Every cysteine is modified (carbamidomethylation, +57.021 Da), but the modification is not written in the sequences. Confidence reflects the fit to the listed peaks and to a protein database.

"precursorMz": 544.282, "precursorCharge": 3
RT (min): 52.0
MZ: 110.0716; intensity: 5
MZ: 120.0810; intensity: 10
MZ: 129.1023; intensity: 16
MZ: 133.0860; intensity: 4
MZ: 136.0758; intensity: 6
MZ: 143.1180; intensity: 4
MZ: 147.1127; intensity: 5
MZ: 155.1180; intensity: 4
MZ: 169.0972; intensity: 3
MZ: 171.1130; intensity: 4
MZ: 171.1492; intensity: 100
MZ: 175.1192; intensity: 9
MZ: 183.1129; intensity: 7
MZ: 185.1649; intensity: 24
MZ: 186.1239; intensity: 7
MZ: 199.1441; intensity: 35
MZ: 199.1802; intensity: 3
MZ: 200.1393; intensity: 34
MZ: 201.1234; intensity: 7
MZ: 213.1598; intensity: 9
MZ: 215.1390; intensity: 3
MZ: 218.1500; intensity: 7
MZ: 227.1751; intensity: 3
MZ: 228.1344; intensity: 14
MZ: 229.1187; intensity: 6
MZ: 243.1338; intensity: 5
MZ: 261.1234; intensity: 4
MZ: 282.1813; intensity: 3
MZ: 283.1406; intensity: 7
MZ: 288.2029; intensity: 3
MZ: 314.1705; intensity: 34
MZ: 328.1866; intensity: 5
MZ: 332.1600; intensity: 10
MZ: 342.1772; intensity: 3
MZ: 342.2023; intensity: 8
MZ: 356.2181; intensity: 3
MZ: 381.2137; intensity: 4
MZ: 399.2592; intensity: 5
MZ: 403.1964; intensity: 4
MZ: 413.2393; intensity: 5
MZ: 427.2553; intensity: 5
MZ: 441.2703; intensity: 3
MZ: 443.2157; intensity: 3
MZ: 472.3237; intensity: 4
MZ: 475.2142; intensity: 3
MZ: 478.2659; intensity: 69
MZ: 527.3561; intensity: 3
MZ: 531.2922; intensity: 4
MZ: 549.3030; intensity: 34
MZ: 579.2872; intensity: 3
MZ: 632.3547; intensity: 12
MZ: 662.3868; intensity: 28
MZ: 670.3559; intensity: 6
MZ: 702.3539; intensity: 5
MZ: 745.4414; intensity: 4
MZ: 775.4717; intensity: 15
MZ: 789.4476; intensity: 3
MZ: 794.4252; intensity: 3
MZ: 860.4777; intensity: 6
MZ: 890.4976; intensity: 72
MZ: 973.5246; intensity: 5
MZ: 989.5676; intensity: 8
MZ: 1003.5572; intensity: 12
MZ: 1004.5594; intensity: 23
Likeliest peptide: NIIELVHQVSM[Oxidation]GM[Oxidation]K [60%] or something else [40%]
Peak assignments:
mz,ion
200.14,a2
129.10,y1-H2O
228.13,b2
670.36,y12-CH4SO^2
702.35,y12^2
147.11,y1
110.07,imm. H
475.21,y8^2
443.22,y8-CH4SO^2
Looks chimeric with: LGGNICALLR/2 at m/z 543.81, with b2 171.11, y1 175.12, y2 288.20, b4 342.18, y4 472.32, y5 632.35, y6 745.44, y9 973.52

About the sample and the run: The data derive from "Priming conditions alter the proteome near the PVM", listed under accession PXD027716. Sampled organism(s): Mus musculus. Sample details: strain: T. gondii ME49 expressing GFP and luciferase; material: bone marrow-derived dendritic cells; treatment: Toxoplasma gondii infection; time: 2 h post-infection. For digestion, trypsin was used. MS/MS on Q Exactive HF, fragmentation by HCD.